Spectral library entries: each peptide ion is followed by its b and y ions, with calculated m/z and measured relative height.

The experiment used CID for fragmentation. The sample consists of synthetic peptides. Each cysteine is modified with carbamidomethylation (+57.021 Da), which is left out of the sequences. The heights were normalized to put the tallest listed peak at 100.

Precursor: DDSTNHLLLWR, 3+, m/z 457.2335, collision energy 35
231.061;12[b2] 237.645;3[y3 2+] 318.093;3[b3] 350.729;2[y5 2+] 361.198;8[y2]
392.167;3[b7 2+] 419.141;4[b4] 448.709;21[b8 2+] 474.282;22[y3] 476.280;14[y7 2+]
505.251;2[b9 2+] 526.804;20[y8 2+] 570.320;100[y9 2+] 587.366;11[y4] 627.833;7[y10 2+]
670.243;2[b6] 700.450;1[y5]

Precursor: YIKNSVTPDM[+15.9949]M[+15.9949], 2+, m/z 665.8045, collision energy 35
277.155;3[b2] 313.089;4[y2] 405.250;1[b3] 428.116;2[y3] 519.293;4[b4]
525.168;100[y4] 527.731;5[y9 2+] 583.282;2[b10 2+] 584.273;2[y10 2+] 606.325;3[b5]
626.216;61[y5] 705.393;40[b6] 725.284;2[y6] 806.441;79[b7] 812.316;2[y7]
926.359;8[y8] 1018.520;7[b9] 1054.454;19[y9] 1165.556;3[b10]

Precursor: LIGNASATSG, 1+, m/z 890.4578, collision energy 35
422.188;2[y5] 469.277;13[b5] 493.225;4[y6] 556.309;7[b6] 607.268;3[y7]
627.346;16[b7] 664.290;29[y8] 728.394;31[b8] 777.374;2[y9] 815.426;100[b9]

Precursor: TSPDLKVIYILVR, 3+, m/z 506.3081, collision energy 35
189.087;8[b2] 274.187;2[y2] 332.213;2[y5 2+] 387.271;4[y3] 427.753;3[b8 2+]
500.355;6[y4] 558.879;4[y9 2+] 565.826;2[b10 2+] 622.368;2[b11 2+] 663.419;6[y5]
664.919;100[y11 2+] 708.435;1[y12 2+] 854.498;1[b8]

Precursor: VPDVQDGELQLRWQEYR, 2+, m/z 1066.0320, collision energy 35
338.182;10[y2] 467.225;1[y3] 595.283;2[y4] 646.349;11[y9 2+] 654.309;9[b6]
739.381;74[y11 2+] 781.363;6[y5] 796.894;4[y12 2+] 840.373;2[b8] 910.458;100[y14 2+]
937.464;2[y6] 953.457;2[b9] 967.971;48[y15 2+] 978.976;2[b16 2+] 1016.498;5[y16 2+]
1050.548;1[y7] 1291.691;3[y9] 1350.701;3[b12] 1477.755;16[y11] 1536.781;1[b13]
1793.882;7[b15] 1956.945;2[b16]

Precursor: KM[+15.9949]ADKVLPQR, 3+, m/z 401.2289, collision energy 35
175.119;70[y1] 200.619;45[y3 2+] 257.161;34[y4 2+] 276.138;4[b2] 295.652;11[b5 2+]
303.178;15[y2] 306.695;9[y5 2+] 345.186;40[b6 2+] 347.175;9[b3] 370.742;28[y6 2+]
400.230;8[y3] 428.256;4[y7 2+] 450.255;4[b8 2+] 462.202;23[b4] 463.775;17[y8 2+]
513.314;100[y4] 514.284;32[b9 2+] 537.292;75[y9 2+] 590.297;53[b5] 612.383;21[y5]
689.365;9[b6] 802.449;6[b7]

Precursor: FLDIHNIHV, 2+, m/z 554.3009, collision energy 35
255.145;17[y2] 261.160;17[b2] 310.169;5[y5 2+] 366.711;11[y6 2+] 368.229;6[y3]
376.187;48[b3] 424.225;51[y7 2+] 480.767;26[y8 2+] 482.272;100[y4] 489.271;9[b4]
495.761;88[b8 2+] 619.331;57[y5] 626.330;16[b5] 732.415;22[y6] 740.373;5[b6]
847.442;58[y7] 853.457;21[b7] 960.526;1[y8] 990.516;2[b8]

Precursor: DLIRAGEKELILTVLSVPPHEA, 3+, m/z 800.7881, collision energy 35
356.156;6[y3] 453.209;2[y4] 498.303;3[b4] 550.262;99[y5] 563.317;1[b10 2+]
569.341;1[b5] 619.859;2[b11 2+] 626.362;1[b6] 649.330;7[y6] 676.401;4[b12 2+]
694.911;1[y13 2+] 726.925;4[b13 2+] 736.362;10[y7] 755.405;6[b7] 776.459;15[b14 2+]
833.001;10[b15 2+] 849.446;11[y8] 876.517;10[b16 2+] 883.500;1[b8] 926.051;100[b17 2+]
948.515;3[y9] 1012.542;2[b9] 1049.563;3[y10] 1091.633;1[b20 2+] 1125.626;1[b10]
1162.647;2[y11] 1238.710;1[b11]

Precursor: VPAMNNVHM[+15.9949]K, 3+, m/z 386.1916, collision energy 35
197.128;3[b2] 431.207;8[y3] 432.213;3[b8 2+] 445.205;3[y7 2+] 480.723;46[y8 2+]
529.250;100[y9 2+] 530.276;9[y4] 627.292;4[b6]

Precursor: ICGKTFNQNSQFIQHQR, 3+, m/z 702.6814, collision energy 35
230.123;1[b4 2+] 274.122;7[b2] 284.651;1[y4 2+] 303.178;7[y2] 331.143;3[b3]
341.193;5[y5 2+] 411.202;3[b7 2+] 414.727;8[y6 2+] 440.236;14[y3] 459.238;5[b4]
475.232;3[b8 2+] 478.757;3[y7 2+] 522.273;9[y8 2+] 532.253;5[b9 2+] 560.286;3[b5]
568.295;26[y4] 575.769;9[b10 2+] 579.294;5[y9 2+] 639.798;14[b11 2+] 643.323;9[y10 2+]
681.379;57[y5] 707.354;2[b6] 713.333;4[b12 2+] 769.875;2[b13 2+] 773.879;16[y12 2+]
821.397;5[b7] 824.403;29[y13 2+] 828.448;22[y6] 833.904;3[b14 2+] 888.450;17[y14 2+]
902.433;8[b15 2+] 916.961;100[y15 2+] 949.456;4[b8] 956.506;10[y7] 966.463;12[b16 2+]
996.977;18[y16 2+] 1043.538;8[y8] 1063.499;3[b9] 1150.531;2[b10] 1157.581;4[y9]
1278.590;1[b11]

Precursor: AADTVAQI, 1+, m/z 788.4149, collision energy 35
258.108;4[b3] 260.160;2[y2] 331.198;4[y3] 359.156;4[b4] 430.266;12[y4]
458.225;51[b5] 529.262;49[b6] 531.314;3[y5] 646.341;5[y6] 657.320;100[b7]

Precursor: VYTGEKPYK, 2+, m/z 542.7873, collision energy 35
263.139;18[b2] 364.187;8[b3] 407.229;10[y3] 411.721;52[y7 2+] 493.253;39[y8 2+]
535.324;14[y4] 550.251;3[b5] 664.366;4[y5] 678.346;3[b6] 721.388;28[y6]
822.436;100[y7] 938.462;7[b8] 985.499;6[y8]